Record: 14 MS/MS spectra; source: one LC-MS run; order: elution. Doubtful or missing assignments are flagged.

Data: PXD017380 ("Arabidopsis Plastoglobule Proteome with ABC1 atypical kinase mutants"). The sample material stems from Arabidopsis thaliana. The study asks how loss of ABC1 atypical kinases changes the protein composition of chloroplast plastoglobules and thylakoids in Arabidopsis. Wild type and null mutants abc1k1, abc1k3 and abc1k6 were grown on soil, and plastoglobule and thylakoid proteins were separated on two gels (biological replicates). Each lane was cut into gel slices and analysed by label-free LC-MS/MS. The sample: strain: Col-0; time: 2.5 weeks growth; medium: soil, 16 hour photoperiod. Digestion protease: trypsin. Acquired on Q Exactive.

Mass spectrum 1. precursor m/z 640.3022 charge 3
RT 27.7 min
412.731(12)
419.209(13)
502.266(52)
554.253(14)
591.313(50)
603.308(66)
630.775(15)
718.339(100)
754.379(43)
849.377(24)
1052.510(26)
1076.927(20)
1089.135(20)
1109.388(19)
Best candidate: KFESVYTGGTMDTPNSGK (fairly confident, 90%)
Bonds covered: 6 of 17; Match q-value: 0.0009; Residues the ladder does not order: K1-V5, T7-T10, P14-K18
Ion assignments: b7-H2O++ = 419.209, y5 = 502.266, b5 = 591.313, y6 = 603.308, y7 = 718.339, b6 = 754.379, y8 = 849.377, b10-H2O = 1052.510

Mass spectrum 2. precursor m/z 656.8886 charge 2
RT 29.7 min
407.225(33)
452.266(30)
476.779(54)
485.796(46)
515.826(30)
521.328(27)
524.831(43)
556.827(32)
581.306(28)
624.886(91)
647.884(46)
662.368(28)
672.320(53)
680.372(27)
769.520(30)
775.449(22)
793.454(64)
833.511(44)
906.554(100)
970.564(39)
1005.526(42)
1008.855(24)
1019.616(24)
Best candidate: SIAAHTVILLM(+15.99)K (confident, 99%)
Bonds covered: 8 of 11; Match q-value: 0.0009; Residues the ladder does not order: S1-I2, M11-K12
Ion assignments: y3 = 407.225, y8-H2O++ = 476.779, y8++ = 485.796, y10-CH4SO++ = 524.831, y10++ = 556.827, b6 = 581.306, precursor-CH4SO++ = 624.886, precursor-H2O++ = 647.884, b7-H2O = 662.368, b7 = 680.372, y7-CH4SO = 769.520, b8-H2O = 775.449, b8 = 793.454, y7 = 833.511, b9 = 906.554, y8 = 970.564, b10 = 1019.616

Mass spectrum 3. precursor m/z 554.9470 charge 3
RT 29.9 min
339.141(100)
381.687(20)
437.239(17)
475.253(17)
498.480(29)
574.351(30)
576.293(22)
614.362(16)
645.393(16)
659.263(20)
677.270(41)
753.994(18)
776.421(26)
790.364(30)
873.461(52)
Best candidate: HWHTDIPSLTADAAK (fairly confident, 90%)
Bonds covered: 5 of 14; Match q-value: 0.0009; Residues the ladder does not order: H1-D5, S8-L9, A11-K15
Ion assignments: b5++ = 339.141, y9++ = 437.239, y5 = 475.253, y6 = 576.293, b5-H2O = 659.263, b5 = 677.270, y8 = 776.421, b6 = 790.364, y9 = 873.461

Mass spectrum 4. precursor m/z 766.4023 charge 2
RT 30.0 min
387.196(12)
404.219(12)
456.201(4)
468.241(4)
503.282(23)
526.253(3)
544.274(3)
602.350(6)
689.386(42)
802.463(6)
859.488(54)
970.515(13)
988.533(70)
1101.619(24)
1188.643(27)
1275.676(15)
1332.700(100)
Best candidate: AQGSSIEGISVVQEK (confident, 99%)
Bonds covered: 11 of 14; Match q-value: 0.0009; Residues the ladder does not order: A1-Q2, Q13-K15
Ion assignments: y3 = 404.219, y4 = 503.282, b6-H2O = 526.253, b6 = 544.274, y5 = 602.350, y6 = 689.386, y7 = 802.463, y8 = 859.488, y9-H2O = 970.515, y9 = 988.533, y10 = 1101.619, y11 = 1188.643, y12 = 1275.676, y13 = 1332.700

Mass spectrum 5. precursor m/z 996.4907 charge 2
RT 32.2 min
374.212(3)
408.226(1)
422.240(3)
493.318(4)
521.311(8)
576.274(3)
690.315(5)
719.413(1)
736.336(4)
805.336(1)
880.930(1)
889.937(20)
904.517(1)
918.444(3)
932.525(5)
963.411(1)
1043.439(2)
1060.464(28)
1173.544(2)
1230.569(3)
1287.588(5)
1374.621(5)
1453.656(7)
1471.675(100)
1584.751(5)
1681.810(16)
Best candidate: VGGPPLPSGGLPGTDNSDQAR (confident, 99%)
Bonds covered: 15 of 20; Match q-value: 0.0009; Residues the ladder does not order: V1-G2, G13-T14, S17-D18, Q19-R21
Ion assignments: y3 = 374.212, b5 = 408.226, b6 = 521.311, y5 = 576.274, y6 = 690.315, y15++ = 736.336, y7 = 805.336, y18-H2O++ = 880.930, y18++ = 889.937, a11 = 904.517, y19++ = 918.444, b11 = 932.525, y9 = 963.411, y10-NH3 = 1043.439, y10 = 1060.464, y11 = 1173.544, y12 = 1230.569, y13 = 1287.588, y14 = 1374.621, y15-H2O = 1453.656, y15 = 1471.675, y16 = 1584.751, y17 = 1681.810

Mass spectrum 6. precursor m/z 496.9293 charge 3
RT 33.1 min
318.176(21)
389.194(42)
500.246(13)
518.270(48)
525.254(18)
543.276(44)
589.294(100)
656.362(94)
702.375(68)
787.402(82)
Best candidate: KGDLELMLAEANGK (fairly confident, 90%)
Bonds covered: 5 of 13; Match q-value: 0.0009; Residues the ladder does not order: K1-E5, A9-A11, N12-K14
Ion assignments: y3 = 318.176, y5-H2O = 500.246, b5 = 543.276, y6 = 589.294, b6 = 656.362, y7 = 702.375, b7 = 787.402

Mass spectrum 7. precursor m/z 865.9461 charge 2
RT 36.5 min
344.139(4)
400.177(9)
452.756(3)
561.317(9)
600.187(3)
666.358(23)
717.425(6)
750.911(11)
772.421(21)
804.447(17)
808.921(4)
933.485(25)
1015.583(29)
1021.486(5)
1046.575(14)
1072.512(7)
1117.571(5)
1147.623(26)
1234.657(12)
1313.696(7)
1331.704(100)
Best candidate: VDANPSTLESSLQELK (fairly confident, 90%)
Bonds covered: 7 of 15; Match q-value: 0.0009; Residues the ladder does not order: V1-N4, S11-K16
Ion assignments: y12++ = 666.358, y6 = 717.425, y7 = 804.447, y8 = 933.485, y9 = 1046.575, y10 = 1147.623, y11 = 1234.657, y12-H2O = 1313.696, y12 = 1331.704

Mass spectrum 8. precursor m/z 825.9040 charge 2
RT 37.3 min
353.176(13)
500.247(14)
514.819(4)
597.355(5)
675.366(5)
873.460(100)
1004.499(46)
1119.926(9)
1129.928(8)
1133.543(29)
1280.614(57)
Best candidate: EQIFEMPTGGAAIMR (fairly confident, 90%)
Bonds covered: 5 of 14; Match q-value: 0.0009; Residues the ladder does not order: E1-I3, P7-T8, G9-R15
Ion assignments: b4-H2O = 500.247, y7 = 675.366, y9 = 873.460, y10 = 1004.499, y11 = 1133.543, y12 = 1280.614

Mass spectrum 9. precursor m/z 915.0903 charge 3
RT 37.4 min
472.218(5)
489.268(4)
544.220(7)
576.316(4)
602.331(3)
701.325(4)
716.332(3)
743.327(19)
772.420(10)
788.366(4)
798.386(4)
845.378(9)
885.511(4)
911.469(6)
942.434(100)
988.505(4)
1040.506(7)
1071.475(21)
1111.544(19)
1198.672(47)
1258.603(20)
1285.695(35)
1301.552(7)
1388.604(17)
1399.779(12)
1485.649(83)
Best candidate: GPPAAM(+15.99)VTGLEAFPSTEEPGSSFEYR (fairly confident, 90%)
Bonds covered: 12 of 25; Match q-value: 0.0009; Residues the ladder does not order: G1-G9, T16-E17, S22-R26
Ion assignments: b7-CH4SO = 576.316, y5 = 701.325, y13++ = 743.327, y6 = 788.366, b9 = 798.386, y7 = 845.378, b10 = 911.469, y8 = 942.434, b11 = 1040.506, y9 = 1071.475, b12 = 1111.544, b13 = 1258.603, y11 = 1301.552, y12 = 1388.604, y13 = 1485.649

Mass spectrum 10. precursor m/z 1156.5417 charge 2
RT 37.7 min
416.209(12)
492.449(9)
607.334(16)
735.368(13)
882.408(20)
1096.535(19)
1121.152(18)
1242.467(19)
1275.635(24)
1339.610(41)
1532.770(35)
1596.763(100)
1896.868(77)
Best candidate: SSQINDAGSIDQTLM(+15.99)QSMELK (leaning, 80%) / SSQINDAGSIDQTLMQSM(+15.99)ELK (doubtful, 10%)
Ion assignments for the leading candidate: b4 = 416.209, y6 = 735.368, y7 = 882.408, y9 = 1096.535, y11 = 1339.610, y14 = 1596.763, y17 = 1896.868

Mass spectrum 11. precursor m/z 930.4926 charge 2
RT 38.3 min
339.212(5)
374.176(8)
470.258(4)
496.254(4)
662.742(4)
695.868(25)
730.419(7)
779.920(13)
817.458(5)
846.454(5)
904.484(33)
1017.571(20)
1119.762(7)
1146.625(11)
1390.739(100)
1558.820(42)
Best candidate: VAMPAPFEISSGQVTIGR (fairly confident, 90%)
Bonds covered: 7 of 17; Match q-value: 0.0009; Residues the ladder does not order: V1-M3, P4-A5, P6-F7, G12-R18
Ion assignments: y13++ = 695.868, y7 = 730.419, y15++ = 779.920, y8 = 817.458, y9 = 904.484, y10 = 1017.571, y11 = 1146.625, y13 = 1390.739, y15 = 1558.820

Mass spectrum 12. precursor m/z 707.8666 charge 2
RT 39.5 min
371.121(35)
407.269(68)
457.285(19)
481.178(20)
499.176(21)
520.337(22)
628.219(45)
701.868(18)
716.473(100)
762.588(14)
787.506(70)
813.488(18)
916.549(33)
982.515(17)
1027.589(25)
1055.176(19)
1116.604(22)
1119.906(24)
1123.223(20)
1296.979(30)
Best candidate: (-17.03)-QSGDQEAPVIFLK (fairly confident, 90%)
Bonds covered: 5 of 12; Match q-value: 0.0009; Residues the ladder does not order: Q1-D4, P8-I10, F11-K13
Ion assignments: b4 = 371.121, y3 = 407.269, b5 = 499.176, b6 = 628.219, y6 = 716.473, y7 = 787.506, y8 = 916.549, y9-NH3 = 1027.589

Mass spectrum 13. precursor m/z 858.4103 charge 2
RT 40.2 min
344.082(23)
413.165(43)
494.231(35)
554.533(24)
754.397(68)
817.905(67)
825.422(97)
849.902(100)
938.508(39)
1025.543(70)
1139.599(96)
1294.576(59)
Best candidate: QSVDM(+15.99)NSIAFLFDGR (fairly confident, 90%)
Bonds covered: 6 of 14; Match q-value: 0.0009; Residues the ladder does not order: Q1-M5, F10-L11, F12-R15
Ion assignments: b4-NH3 = 413.165, y4 = 494.231, y6 = 754.397, y7 = 825.422, precursor-NH3++ = 849.902, y8 = 938.508, y9 = 1025.543, y10 = 1139.599

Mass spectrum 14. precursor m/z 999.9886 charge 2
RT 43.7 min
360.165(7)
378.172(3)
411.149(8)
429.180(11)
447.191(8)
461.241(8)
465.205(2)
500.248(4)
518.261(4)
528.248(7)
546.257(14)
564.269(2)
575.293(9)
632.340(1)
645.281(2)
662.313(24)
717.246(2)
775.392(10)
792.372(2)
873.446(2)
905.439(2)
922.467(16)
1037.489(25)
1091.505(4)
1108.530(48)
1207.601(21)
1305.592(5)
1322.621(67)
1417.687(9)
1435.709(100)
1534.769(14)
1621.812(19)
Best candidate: EFTSVIDVADFLSNGQEK (confident, 99%)
Bonds covered: 11 of 17; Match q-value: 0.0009; Residues the ladder does not order: E1-T3, S13-N14, G15-K18
Ion assignments: b3 = 378.172, b4-H2O = 447.191, y4 = 461.241, b4 = 465.205, b5-H2O = 546.257, b5 = 564.269, y6-NH3 = 645.281, y6 = 662.313, y7 = 775.392, b7 = 792.372, b8-H2O = 873.446, y8-NH3 = 905.439, y8 = 922.467, y9 = 1037.489, y10-NH3 = 1091.505, y10 = 1108.530, y11 = 1207.601, y12-NH3 = 1305.592, y12 = 1322.621, y13-H2O = 1417.687, y13 = 1435.709, y14 = 1534.769, y15 = 1621.812